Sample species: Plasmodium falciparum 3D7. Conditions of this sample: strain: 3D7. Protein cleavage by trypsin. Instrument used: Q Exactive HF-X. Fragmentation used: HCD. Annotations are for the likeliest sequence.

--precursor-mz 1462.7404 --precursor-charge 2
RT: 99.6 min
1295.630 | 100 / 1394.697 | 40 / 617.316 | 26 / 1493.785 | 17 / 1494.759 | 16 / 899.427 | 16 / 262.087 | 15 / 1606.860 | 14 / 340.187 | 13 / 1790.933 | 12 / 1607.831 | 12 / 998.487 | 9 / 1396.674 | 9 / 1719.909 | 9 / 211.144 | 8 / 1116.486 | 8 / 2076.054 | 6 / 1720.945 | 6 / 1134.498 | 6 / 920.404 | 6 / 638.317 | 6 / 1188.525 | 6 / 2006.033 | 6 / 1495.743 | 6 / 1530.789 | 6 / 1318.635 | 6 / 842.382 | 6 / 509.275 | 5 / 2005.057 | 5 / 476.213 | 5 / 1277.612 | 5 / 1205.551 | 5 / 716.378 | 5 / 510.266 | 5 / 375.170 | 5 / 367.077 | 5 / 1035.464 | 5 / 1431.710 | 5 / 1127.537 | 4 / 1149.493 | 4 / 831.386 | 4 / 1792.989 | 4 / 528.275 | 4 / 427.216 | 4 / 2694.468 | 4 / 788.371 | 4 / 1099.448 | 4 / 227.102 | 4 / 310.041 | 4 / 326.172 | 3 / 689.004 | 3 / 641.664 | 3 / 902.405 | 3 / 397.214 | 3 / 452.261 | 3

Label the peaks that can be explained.
509.275 y5, 638.317 y6, 899.427 y9, 998.487 y10, 1127.537 y11, 1295.630 y13, 1394.697 y14, 1493.785 y15, 1606.860 y16, 1719.909 y17, 2005.057 y20, 262.087 b2, 375.170 b3, 476.213 b4, 920.404 b9, 1134.498 b11, 1205.551 b12, 1318.635 b13, 1431.710 b14, 1530.789 b15, 1277.612 y13-H2O, 902.405 b9-H2O, 1116.486 b11-H2O, 1188.525 b12-NH3

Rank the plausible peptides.
  NM(ox)ITGTSQADVALLVVPAEVGGFEGAFSK, probability 0.99

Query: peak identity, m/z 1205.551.
m/z 1205.551 is identified as b12, representing the first 12 residues (NMITGTSQADVA), charge 1+.

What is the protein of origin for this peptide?
Elongation factor 1-alpha (PF3D7_1357000, Q8I0P6), residues 101 to 129.

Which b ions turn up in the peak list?
b2, b3, b4, b9, b11, b12, b13, b14 and b15.